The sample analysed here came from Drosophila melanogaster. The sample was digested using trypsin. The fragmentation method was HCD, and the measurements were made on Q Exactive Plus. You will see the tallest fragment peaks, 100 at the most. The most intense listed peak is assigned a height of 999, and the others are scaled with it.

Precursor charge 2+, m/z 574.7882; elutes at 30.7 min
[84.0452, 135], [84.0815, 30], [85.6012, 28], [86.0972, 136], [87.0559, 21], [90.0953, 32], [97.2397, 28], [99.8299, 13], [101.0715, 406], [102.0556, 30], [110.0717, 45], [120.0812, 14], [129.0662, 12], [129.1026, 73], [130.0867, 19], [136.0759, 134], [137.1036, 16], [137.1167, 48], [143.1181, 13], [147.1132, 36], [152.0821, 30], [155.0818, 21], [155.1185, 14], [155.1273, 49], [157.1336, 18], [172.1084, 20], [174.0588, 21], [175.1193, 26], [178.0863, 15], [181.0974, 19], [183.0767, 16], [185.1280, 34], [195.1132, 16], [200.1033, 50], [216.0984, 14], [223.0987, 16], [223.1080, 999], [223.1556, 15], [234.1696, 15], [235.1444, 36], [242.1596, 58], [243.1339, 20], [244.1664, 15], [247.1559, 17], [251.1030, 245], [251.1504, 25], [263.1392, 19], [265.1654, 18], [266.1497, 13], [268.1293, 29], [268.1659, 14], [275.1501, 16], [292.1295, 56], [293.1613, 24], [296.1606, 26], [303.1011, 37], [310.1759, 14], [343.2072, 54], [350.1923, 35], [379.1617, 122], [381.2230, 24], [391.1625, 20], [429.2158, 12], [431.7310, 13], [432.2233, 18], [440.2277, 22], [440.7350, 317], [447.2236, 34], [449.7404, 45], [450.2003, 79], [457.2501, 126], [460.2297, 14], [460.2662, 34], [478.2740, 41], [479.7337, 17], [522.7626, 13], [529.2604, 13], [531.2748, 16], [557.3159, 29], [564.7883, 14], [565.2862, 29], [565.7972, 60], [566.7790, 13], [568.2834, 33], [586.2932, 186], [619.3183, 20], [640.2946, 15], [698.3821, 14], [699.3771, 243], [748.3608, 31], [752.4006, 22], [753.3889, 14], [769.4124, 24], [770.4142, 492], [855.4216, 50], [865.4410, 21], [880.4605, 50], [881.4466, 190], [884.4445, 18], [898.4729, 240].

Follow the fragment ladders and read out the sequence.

The neutral mass calculated from the precursor m/z 574.7882 and charge 2+ is 1147.562 Da.

y series read C-terminus first; origin at water plus a proton (19.018):
y1 155.1273: +136.1095 = K(+8.01)
y2 242.1596: +87.0323 = S
y3 343.2072: +101.0476 = T
y4 457.2501: +114.0429 = N
y5 586.2932: +129.0431 = E
y6 699.3771: +113.0839 = L/I
y7 770.4142: +71.0371 = A
y8 898.4729: +128.0587 = Q
Step from the final y ion to the whole peptide (MH+): 250.10 = a mass that would fit S + Y

Reading from the N-terminal end, the b series starts at a proton (1.007):
b2 251.1030: +250.0957 = a mass that would fit S + Y
b3 379.1617: +128.0587 = Q
b4 450.2003: +71.0386 = A

Result: <250.0957>QALENTSK[Label:13C(6)15N(2)], incomplete where a mass is shown. L = Leu or Ile.

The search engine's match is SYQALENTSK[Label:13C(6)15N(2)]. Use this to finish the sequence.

250.0957 Da is SY, whose residues add up to 250.095.
Total: 1147.560 Da calculated, 1147.562 Da from the precursor.

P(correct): 99%
Peak annotations:
m/z 84.0452: imm. E-18
m/z 86.0972: imm. L/I
m/z 87.0559: imm. N
m/z 101.0715: imm. Q
m/z 102.0556: imm. E
m/z 136.0759: imm. Y
m/z 137.1167: y1-18
m/z 155.1273: y1
m/z 157.1336: int AL-28
m/z 172.1084: int QA-28
m/z 185.1280: int AL
m/z 200.1033: int QA
m/z 216.0984: int NT
m/z 223.1080: a2
m/z 242.1596: y2
m/z 243.1339: int LE
m/z 251.1030: b2
m/z 292.1295: int YQ
m/z 343.2072: y3
m/z 350.1923: y6^2+
m/z 379.1617: b3
m/z 440.2277: y4-17
m/z 440.7350: y8-18^2+
m/z 449.7404: y8^2+
m/z 450.2003: b4
m/z 457.2501: y4
m/z 522.7626: y9-17^2+
m/z 531.2748: y9^2+
m/z 568.2834: y5-18
m/z 586.2932: y5
m/z 699.3771: y6
m/z 752.4006: y7-18
m/z 753.3889: y7-17
m/z 770.4142: y7
m/z 880.4605: y8-18
m/z 881.4466: y8-17
m/z 898.4729: y8